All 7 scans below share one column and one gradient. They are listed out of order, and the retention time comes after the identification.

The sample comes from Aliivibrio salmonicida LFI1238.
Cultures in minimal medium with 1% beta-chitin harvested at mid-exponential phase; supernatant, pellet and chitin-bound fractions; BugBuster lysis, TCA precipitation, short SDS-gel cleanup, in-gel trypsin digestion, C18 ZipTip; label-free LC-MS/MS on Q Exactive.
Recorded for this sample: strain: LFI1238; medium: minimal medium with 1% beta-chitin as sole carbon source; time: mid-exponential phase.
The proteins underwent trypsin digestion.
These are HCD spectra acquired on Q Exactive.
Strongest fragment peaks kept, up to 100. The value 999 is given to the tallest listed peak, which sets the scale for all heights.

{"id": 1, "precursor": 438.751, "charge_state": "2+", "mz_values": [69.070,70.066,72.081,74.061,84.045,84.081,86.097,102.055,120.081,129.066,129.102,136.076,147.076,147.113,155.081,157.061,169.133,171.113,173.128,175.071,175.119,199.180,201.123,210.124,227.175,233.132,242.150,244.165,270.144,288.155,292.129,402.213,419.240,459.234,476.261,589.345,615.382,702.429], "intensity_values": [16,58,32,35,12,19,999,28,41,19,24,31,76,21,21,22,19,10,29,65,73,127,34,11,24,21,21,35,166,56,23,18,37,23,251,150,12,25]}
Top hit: SSIIGPFR (very high, 99%)
Explained peaks:
m/z 70.066: Imm-P
m/z 86.097: Imm-L/I
m/z 120.081: Imm-F
m/z 147.076: a2
m/z 155.081: internal GP
m/z 157.061: b2-H2O
m/z 171.113: internal IG
m/z 173.128: internal SI-CO
m/z 175.071: b2
m/z 175.119: y1
m/z 199.180: internal II-CO
m/z 201.123: internal SI
m/z 227.175: internal II
m/z 270.144: b3-H2O
m/z 288.155: b3
m/z 402.213: y3-NH3
m/z 419.240: y3
m/z 459.234: y4-NH3
m/z 476.261: y4
m/z 589.345: y5
m/z 702.429: y6
Recorded at 28.1 min

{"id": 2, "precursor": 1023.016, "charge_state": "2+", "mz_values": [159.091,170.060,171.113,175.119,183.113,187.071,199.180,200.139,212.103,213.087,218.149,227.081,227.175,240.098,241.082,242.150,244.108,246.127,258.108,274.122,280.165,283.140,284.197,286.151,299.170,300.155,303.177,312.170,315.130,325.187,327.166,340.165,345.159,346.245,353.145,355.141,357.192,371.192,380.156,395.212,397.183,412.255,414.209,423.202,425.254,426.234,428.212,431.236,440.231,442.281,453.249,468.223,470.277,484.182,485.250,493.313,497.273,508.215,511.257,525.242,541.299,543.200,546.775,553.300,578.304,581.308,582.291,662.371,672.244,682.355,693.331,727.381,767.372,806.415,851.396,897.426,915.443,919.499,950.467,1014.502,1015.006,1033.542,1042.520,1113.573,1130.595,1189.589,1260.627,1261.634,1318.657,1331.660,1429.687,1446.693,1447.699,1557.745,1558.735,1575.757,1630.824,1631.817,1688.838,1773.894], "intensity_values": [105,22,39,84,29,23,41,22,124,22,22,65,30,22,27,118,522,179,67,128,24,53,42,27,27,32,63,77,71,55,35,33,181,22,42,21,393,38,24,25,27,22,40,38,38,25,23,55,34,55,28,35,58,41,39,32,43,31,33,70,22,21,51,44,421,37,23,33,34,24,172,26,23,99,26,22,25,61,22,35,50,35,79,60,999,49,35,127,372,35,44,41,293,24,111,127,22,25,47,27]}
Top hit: WGLLQEGMPNLLDFQQR (very high, 99%)
Explained peaks:
m/z 159.091: Imm-W
m/z 171.113: internal GL
m/z 175.119: y1
m/z 187.071: internal EG
m/z 199.180: internal LL-CO
m/z 212.103: internal PN
m/z 227.175: internal LL
m/z 240.098: internal QE-H2O
m/z 242.150: internal LQ
m/z 244.108: b2
m/z 258.108: internal QE
m/z 284.197: internal GLL
m/z 286.151: y2-NH3
m/z 303.177: y2
m/z 315.130: internal QEG
m/z 325.187: internal PNL
m/z 357.192: b3
m/z 371.192: internal LQE
m/z 412.255: internal GLLQ
m/z 414.209: y3-NH3
m/z 428.212: internal LQEG
m/z 431.236: y3
m/z 442.281: a4
m/z 470.277: b4
m/z 553.300: internal PNLLD
m/z 578.304: y4
m/z 581.308: b5-NH3
m/z 693.331: y5
m/z 727.381: b6
m/z 767.372: b7-NH3
m/z 806.415: y6
m/z 897.426: b8-H2O
m/z 915.443: b8
m/z 919.499: y7
m/z 1014.502: p-NH3++
m/z 1015.006: p-NH3++ isotope
m/z 1033.542: y8
m/z 1113.573: y9-NH3
m/z 1130.595: y9
m/z 1261.634: y10
m/z 1318.657: y11
m/z 1429.687: y12-H2O
m/z 1447.699: y12
m/z 1557.745: y13-H2O
m/z 1558.735: y13-NH3
m/z 1575.757: y13
m/z 1688.838: y14
Recorded at 62.9 min

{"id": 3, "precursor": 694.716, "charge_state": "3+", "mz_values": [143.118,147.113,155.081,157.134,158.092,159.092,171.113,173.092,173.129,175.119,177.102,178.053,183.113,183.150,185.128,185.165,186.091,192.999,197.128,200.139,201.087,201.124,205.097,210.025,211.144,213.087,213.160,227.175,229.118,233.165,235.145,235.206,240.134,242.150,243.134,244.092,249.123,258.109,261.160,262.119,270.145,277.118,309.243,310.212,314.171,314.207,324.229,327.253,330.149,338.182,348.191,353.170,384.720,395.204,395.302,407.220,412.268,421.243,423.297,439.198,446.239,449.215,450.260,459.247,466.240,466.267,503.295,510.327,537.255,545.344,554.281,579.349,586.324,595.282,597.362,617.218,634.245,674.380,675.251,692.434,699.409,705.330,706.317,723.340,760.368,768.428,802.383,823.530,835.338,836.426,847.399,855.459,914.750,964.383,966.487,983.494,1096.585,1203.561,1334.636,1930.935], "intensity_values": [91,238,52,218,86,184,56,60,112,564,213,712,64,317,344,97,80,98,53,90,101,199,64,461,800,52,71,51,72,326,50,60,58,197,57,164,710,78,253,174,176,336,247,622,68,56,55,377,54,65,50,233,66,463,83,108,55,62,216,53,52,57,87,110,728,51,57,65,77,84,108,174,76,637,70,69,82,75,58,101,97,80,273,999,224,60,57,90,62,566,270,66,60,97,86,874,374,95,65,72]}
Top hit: FEPLVISSLLFLQEAGYR (very high, 99%)
Explained peaks:
m/z 158.092: y1-NH3
m/z 175.119: y1
m/z 249.123: a2
m/z 258.109: internal EAG
m/z 277.118: b2
m/z 310.212: internal PLV
m/z 314.207: internal SLL
m/z 338.182: y2
m/z 353.170: y6-H2O++
m/z 395.204: y3
m/z 423.297: internal PLVI
m/z 449.215: y4-NH3
m/z 466.240: y4
m/z 510.327: internal PLVIS
m/z 586.324: b5
m/z 595.282: y5
m/z 597.362: internal PLVISS
m/z 699.409: b6
m/z 705.330: y6-H2O
m/z 706.317: y6-NH3
m/z 723.340: y6
m/z 768.428: b7-H2O
m/z 836.426: y7
m/z 855.459: b8-H2O
m/z 983.494: y8
m/z 1096.585: y9
Recorded at 73.0 min

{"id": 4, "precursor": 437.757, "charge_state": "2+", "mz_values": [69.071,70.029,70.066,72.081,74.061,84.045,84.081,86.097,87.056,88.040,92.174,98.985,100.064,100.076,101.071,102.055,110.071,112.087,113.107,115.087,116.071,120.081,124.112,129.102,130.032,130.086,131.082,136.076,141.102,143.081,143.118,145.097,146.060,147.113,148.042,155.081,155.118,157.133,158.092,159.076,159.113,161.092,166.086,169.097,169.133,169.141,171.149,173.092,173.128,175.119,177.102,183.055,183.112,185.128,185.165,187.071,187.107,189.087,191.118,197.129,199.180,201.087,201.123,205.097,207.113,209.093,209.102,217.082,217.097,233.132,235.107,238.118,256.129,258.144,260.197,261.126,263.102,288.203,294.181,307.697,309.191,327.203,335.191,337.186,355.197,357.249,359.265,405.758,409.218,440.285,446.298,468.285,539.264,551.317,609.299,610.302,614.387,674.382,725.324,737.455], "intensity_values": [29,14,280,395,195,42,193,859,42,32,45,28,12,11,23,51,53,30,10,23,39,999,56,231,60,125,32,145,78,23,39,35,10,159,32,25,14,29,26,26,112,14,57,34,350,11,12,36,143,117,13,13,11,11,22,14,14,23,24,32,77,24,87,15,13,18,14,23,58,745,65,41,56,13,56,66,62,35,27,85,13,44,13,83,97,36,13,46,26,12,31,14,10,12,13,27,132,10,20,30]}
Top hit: M[Oxidation]LPASVIK (very high, 99%)
Explained peaks:
m/z 70.066: Imm-P
m/z 72.081: Imm-V
m/z 84.081: Imm-K-NH3
m/z 86.097: Imm-L/I
m/z 129.102: y1-H2O
m/z 130.086: y1-NH3
m/z 147.113: y1
m/z 197.129: b2-CH4SO
m/z 233.132: a2
m/z 238.118: internal PAS-H2O
m/z 256.129: internal PAS
m/z 258.144: internal ASV
m/z 260.197: y2
m/z 261.126: b2
m/z 294.181: b3-CH4SO
m/z 307.697: y6++
m/z 355.197: internal PASV
m/z 359.265: y3
m/z 405.758: p-CH4SO++
m/z 446.298: y4
m/z 551.317: b6-CH4SO
m/z 614.387: y6
Recorded at 20.3 min

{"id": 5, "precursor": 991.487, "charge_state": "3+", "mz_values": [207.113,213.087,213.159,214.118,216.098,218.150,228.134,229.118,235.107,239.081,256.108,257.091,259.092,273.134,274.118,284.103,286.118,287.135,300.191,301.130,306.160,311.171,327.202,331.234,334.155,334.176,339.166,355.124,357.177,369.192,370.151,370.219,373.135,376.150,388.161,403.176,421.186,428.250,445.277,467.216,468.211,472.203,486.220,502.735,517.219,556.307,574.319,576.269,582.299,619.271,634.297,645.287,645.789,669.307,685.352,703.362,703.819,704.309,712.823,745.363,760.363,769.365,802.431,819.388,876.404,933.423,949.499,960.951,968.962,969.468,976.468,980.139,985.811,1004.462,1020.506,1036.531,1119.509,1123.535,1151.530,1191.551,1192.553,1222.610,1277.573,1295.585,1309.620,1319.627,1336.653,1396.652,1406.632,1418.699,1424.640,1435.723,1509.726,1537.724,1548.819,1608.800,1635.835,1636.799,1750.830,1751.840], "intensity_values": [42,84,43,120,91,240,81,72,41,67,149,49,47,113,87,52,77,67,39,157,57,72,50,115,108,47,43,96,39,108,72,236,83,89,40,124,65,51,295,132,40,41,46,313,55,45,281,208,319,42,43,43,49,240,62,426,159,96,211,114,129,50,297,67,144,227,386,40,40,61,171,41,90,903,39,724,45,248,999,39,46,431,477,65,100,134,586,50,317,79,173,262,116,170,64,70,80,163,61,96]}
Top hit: NVRPDYMGAFWSLVNWSFVEENLAK (very high, 99%)
Explained peaks:
m/z 207.113: internal SF-CO
m/z 213.087: internal PD
m/z 213.159: internal LV
m/z 214.118: b2
m/z 218.150: y2
m/z 228.134: internal NL
m/z 229.118: internal VE
m/z 235.107: internal SF
m/z 256.108: internal WS-H2O
m/z 259.092: internal EE
m/z 273.134: internal NW-CO
m/z 274.118: internal WS
m/z 300.191: internal SLV
m/z 301.130: internal NW
m/z 306.160: internal FW-CO
m/z 327.202: internal LVN
m/z 331.234: y3
m/z 334.155: internal FW
m/z 334.176: internal SFV
m/z 339.166: internal ENL-H2O
m/z 355.124: internal EEN-H2O
m/z 357.177: internal ENL
m/z 370.151: internal NWS-H2O
m/z 370.219: b3
m/z 373.135: internal EEN
m/z 376.150: internal PDY
m/z 388.161: internal NWS
m/z 403.176: internal FWS-H2O
m/z 421.186: internal FWS
m/z 428.250: y4-NH3
m/z 445.277: y4
m/z 467.216: b8++
m/z 472.203: internal VEEN
m/z 486.220: internal EENL
m/z 502.735: b9++
m/z 556.307: y5-H2O
m/z 574.319: y5
m/z 576.269: b10++
m/z 582.299: b5
m/z 669.307: b11++
m/z 685.352: y6-H2O
m/z 703.362: y6
m/z 703.819: b12-H2O++
m/z 704.309: b12-NH3++
m/z 712.823: b12++
m/z 745.363: b6
m/z 760.363: b13-H2O++
m/z 769.365: b13++
m/z 802.431: y7
m/z 876.404: b7
m/z 933.423: b8
m/z 949.499: y8
m/z 968.962: b16++
m/z 969.468: b16++ isotope
m/z 976.468: a9
m/z 985.811: p-NH3+++
m/z 1004.462: b9
m/z 1020.506: y17++
m/z 1036.531: y9
m/z 1123.535: a10
m/z 1151.530: b10
m/z 1191.551: b20-NH3++
m/z 1222.610: y10
m/z 1319.627: y11-NH3
m/z 1336.653: y11
m/z 1396.652: a12
m/z 1406.632: b12-H2O
m/z 1418.699: y12-NH3
m/z 1424.640: b12
m/z 1435.723: y12
m/z 1509.726: a13
m/z 1537.724: b13
m/z 1608.800: a14
m/z 1635.835: y14
m/z 1636.799: b14
m/z 1750.830: b15
m/z 1751.840: b15 isotope
Recorded at 71.9 min

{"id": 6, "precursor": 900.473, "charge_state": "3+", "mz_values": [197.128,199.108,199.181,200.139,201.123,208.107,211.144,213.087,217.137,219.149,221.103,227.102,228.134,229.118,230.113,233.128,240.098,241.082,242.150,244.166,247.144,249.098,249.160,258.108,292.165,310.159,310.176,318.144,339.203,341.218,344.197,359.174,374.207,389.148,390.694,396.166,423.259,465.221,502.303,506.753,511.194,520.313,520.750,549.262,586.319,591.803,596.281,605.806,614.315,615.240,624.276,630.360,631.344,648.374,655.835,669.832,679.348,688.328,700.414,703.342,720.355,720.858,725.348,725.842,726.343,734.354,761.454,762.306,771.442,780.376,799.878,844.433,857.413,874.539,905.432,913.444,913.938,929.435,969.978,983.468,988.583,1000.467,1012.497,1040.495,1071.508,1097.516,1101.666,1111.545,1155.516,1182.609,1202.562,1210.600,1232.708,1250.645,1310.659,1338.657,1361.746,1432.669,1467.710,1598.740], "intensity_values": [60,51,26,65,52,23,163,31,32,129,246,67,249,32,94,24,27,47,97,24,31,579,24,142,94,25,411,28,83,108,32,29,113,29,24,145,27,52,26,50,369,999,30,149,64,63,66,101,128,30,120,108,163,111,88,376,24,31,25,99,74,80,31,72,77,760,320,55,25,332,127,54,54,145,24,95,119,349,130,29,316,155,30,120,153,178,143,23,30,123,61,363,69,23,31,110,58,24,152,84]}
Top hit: [Gln->pyro-Glu]-QHFDLRPYGLQEMLNLLQPIYK (very high, 99%)
Explained peaks:
m/z 200.139: internal LN-CO
m/z 201.123: internal DL-CO
m/z 211.144: internal PI
m/z 221.103: a2
m/z 228.134: internal LN
m/z 229.118: internal DL
m/z 230.113: internal QE-CO
m/z 240.098: internal QE-H2O
m/z 242.150: internal LQ
m/z 249.098: b2
m/z 258.108: internal QE
m/z 292.165: y2-H2O
m/z 310.176: y2
m/z 318.144: internal PYG
m/z 339.203: internal LQP
m/z 341.218: internal LNL
m/z 359.174: internal MLN
m/z 374.207: internal PIY
m/z 389.148: internal QEM
m/z 390.694: b6++
m/z 396.166: b3
m/z 423.259: y3
m/z 502.303: y4-H2O
m/z 511.194: b4
m/z 520.313: y4
m/z 520.750: b8++
m/z 549.262: b9++
m/z 596.281: a5
m/z 605.806: b10++
m/z 624.276: b5
m/z 631.344: y5-NH3
m/z 648.374: y5
m/z 669.832: b11++
m/z 688.328: internal PYGLQE
m/z 725.348: b12-H2O++
m/z 725.842: b12-NH3++
m/z 726.343: b12-NH3++ isotope
m/z 734.354: b12++
m/z 761.454: y6
m/z 780.376: b6
m/z 799.878: b13++
m/z 874.539: y7
m/z 913.444: b15++
m/z 913.938: b15++ isotope
m/z 969.978: b16++
m/z 988.583: y8
m/z 1012.497: a8
m/z 1040.495: b8
m/z 1097.516: b9
m/z 1101.666: y9
m/z 1182.609: a10
m/z 1210.600: b10
m/z 1232.708: y10
m/z 1310.659: a11
m/z 1338.657: b11
m/z 1361.746: y11
m/z 1467.710: b12
m/z 1598.740: b13
Recorded at 69.5 min

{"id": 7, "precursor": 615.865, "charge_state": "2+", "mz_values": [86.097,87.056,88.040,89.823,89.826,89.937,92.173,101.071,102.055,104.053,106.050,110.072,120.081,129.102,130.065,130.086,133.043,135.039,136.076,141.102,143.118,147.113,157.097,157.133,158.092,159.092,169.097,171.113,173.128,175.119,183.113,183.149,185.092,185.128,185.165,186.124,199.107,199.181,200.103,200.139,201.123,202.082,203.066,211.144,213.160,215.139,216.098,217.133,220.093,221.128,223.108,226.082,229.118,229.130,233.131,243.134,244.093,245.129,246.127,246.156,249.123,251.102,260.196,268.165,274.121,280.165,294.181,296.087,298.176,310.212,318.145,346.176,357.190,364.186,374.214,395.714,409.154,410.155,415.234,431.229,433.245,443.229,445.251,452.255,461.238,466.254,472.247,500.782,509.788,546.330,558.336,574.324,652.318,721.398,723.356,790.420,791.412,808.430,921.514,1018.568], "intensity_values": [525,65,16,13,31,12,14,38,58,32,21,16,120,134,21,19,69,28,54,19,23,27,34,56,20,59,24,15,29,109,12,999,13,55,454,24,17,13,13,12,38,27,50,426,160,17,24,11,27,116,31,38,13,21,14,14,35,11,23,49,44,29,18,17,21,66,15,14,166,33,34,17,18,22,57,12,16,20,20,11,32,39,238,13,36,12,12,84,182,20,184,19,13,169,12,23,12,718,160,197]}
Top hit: VLPLSYLAQAR (very high, 99%)
Explained peaks:
m/z 86.097: Imm-L/I
m/z 101.071: Imm-Q
m/z 136.076: Imm-Y
m/z 157.133: internal LA-CO
m/z 158.092: y1-NH3
m/z 173.128: internal LS-CO
m/z 175.119: y1
m/z 183.113: internal LS-H2O
m/z 183.149: internal LP-CO
m/z 185.128: internal LA
m/z 185.165: a2
m/z 200.103: internal AQ
m/z 201.123: internal LS
m/z 211.144: internal LP
m/z 213.160: b2
m/z 223.108: internal SY-CO
m/z 229.130: y2-NH3
m/z 246.156: y2
m/z 251.102: internal SY
m/z 280.165: internal PLS-H2O
m/z 298.176: internal PLS
m/z 310.212: b3
m/z 346.176: internal LSY-H2O
m/z 357.190: y3-NH3
m/z 364.186: internal LSY
m/z 374.214: y3
m/z 395.714: y7-H2O++
m/z 445.251: y4
m/z 452.255: y8-H2O++
m/z 461.238: internal PLSY
m/z 500.782: y9-H2O++
m/z 509.788: y9++
m/z 558.336: y5
m/z 574.324: internal PLSYL
m/z 721.398: y6
m/z 790.420: y7-H2O
m/z 791.412: y7-NH3
m/z 808.430: y7
m/z 921.514: y8
m/z 1018.568: y9
Recorded at 41.1 min